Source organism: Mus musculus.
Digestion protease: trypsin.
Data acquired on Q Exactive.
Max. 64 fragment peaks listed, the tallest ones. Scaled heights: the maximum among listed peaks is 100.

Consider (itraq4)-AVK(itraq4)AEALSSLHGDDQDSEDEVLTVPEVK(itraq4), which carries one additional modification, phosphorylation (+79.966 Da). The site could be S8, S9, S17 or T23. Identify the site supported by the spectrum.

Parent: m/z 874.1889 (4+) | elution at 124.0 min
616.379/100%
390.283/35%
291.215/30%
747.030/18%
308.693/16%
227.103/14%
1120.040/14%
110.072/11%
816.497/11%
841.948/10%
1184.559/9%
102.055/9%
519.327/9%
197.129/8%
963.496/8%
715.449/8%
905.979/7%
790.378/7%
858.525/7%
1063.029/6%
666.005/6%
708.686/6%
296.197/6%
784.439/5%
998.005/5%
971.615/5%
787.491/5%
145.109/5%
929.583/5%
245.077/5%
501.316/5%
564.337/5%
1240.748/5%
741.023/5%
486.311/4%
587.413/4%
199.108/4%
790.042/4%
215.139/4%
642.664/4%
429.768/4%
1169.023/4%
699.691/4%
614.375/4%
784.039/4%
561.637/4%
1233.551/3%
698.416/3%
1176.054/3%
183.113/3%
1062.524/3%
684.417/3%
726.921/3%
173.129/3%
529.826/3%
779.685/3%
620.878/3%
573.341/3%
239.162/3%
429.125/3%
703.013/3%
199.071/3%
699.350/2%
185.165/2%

S17 bears the modification, and the peptide is (itraq4)-AVK(itraq4)AEALSSLHGDDQDS(ph)EDEVLTVPEVK(itraq4). A fit to y6 at 816.497, y7 at 929.583 and b19(2+) at 1169.023 is obtained with S17 and not with T23. A fit to b14(2+) at 841.948, b15(2+) at 905.979 and b16(2+) at 963.496 is obtained with S17 and not with S9. Fits S17, not S8: b14(2+) at 841.948, b15(2+) at 905.979 and b16(2+) at 963.496.

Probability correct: 99%
Peaks accounted for: 102.055 imm. E | 110.072 imm. H | 145.109 intact tag | 197.129 internal VP | 199.108 internal PE-CO | 215.139 internal LT | 227.103 internal PE | 245.077 internal ED | 291.215 y1 | 308.693 y4(2+) | 390.283 y2 | 429.768 b6(2+) | 486.311 b7(2+) | 501.316 y3-H2O | 519.327 y3 | 529.826 b8(2+) | 561.637 b14(3+) | 564.337 b9-H2O(2+) | 573.341 b9(2+) | 587.413 b3 | 616.379 y4 | 620.878 b10-H2O(2+) | 642.664 b16(3+) | 698.416 b11(2+) | 715.449 y5 | 726.921 b12(2+) | 779.685 b19(3+) | 784.439 b13(2+) | 787.491 b5 | 816.497 y6 | 841.948 b14(2+) | 858.525 b6 | 905.979 b15(2+) | 929.583 y7 | 963.496 b16(2+) | 971.615 b7 | 998.005 b17-H3PO4(2+) | 1062.524 b18-H3PO4(2+) | 1063.029 b18-H3PO4(2+) 13C | 1120.040 b19-H3PO4(2+) | 1169.023 b19(2+) | 1184.559 b20-H3PO4(2+) | 1233.551 b20(2+) | 1240.748 b10-H2O